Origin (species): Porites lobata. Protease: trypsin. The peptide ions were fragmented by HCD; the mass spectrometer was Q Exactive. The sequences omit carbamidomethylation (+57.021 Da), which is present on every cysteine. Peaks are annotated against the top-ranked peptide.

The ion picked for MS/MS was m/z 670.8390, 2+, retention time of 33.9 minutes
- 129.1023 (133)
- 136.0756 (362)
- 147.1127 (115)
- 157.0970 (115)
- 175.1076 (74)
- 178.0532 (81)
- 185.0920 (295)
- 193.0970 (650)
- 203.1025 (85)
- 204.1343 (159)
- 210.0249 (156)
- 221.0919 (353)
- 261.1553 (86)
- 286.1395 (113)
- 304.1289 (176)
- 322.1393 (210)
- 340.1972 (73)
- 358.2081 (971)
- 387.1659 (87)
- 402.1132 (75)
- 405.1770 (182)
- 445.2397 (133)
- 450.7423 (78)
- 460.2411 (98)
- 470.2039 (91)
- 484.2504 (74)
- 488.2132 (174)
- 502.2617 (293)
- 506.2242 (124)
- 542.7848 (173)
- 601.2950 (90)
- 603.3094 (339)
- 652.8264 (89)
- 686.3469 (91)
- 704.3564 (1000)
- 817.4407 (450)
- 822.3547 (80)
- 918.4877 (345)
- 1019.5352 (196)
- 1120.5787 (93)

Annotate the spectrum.
y1 +K 147.1127 | y2 +G 204.1343 | y3 +G 261.1553 | y4 +P 358.2081 | y5 +S 445.2397 | y6 +G 502.2617 | y7 +T 603.3094 | y8 +T 704.3564 | y9 +I 817.4407 | y10 +T 918.4877 | y11 +T 1019.5352 | y12 +T 1120.5787 | b2 +GY 221.0919 | b3 +T 322.1393 | y1-H2O 129.1023 | y4-H2O 340.1972 | y6-H2O 484.2504 | y8-H2O 686.3469 | y10-H2O²⁺ 450.7423 | b3-H2O 304.1289 | b4-H2O 405.1770 | b5-H2O 506.2242 | a2 193.0970 | internal SP-CO 157.0970 | internal TT-CO 175.1076 | internal SP 185.0920 | internal TT 203.1025 | immonium Y 136.0756

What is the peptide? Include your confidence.
GYTTTITTGSPGGK, probability 99%

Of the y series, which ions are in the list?
y1, y2, y3, y4, y5, y6, y7, y8, y9, y10, y11 and y12.

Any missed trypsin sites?
No missed cleavages.

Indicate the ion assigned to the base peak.
The annotation at m/z 704.3564 is y8, which stands for the last 8 residues (TTGSPGGK), charge 1+.